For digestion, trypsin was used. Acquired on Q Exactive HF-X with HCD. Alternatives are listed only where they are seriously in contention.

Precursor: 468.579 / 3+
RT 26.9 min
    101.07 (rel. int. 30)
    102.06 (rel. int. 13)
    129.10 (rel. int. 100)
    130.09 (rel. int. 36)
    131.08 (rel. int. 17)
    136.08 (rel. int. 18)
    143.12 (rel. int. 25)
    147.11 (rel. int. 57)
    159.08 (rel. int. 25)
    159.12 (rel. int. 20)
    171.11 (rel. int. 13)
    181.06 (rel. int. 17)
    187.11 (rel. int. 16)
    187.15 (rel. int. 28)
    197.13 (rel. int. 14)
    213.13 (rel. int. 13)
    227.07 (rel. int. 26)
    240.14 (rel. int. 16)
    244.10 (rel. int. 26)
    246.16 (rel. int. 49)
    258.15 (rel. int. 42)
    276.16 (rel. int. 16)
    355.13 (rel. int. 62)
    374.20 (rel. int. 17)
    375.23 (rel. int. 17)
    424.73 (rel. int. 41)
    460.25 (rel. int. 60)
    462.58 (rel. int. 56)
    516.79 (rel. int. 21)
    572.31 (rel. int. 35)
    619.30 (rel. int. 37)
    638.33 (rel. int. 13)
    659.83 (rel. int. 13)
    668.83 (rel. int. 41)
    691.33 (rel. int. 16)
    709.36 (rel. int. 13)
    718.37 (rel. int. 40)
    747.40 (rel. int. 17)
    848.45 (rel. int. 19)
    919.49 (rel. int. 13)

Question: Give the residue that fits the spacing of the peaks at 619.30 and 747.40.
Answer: With a residue mass of 128.09, lysine (K) matches the gap of 128.10.

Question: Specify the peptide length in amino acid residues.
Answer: The peptide has 12 residues.

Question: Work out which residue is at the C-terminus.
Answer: Lysine, symbol K.

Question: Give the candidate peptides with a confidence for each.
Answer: QDQLATKEDVEK
Posterior probability: 0.99

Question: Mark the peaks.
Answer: y1 (147.11), y2 (276.16), y3 (375.23), y5 (619.30), y6 (747.40), y6++ (374.20), y7 (848.45), y7++ (424.73), y8 (919.49), y8++ (460.25), y9++ (516.79), y11++ (638.33), b2 (244.10), y1-H2O (129.10), y1-NH3 (130.09), y2-H2O (258.15), y10-NH3++ (572.31), b2-NH3 (227.07), b3-NH3 (355.13), a1 (101.07), p-H2O+++ (462.58), imm E (102.06)

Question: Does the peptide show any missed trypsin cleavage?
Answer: Yes, 1: after K7.

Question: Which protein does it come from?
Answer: DUF1002 domain-containing protein (MX635_12655, A0AAW8RGM7, Carnobacterium divergens), residues 217 to 228 (other genes whose proteins hold it: 1).

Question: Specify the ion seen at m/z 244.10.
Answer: The peak at m/z 244.10 belongs to b2, i.e. the first 2 residues (QD), charge 1+.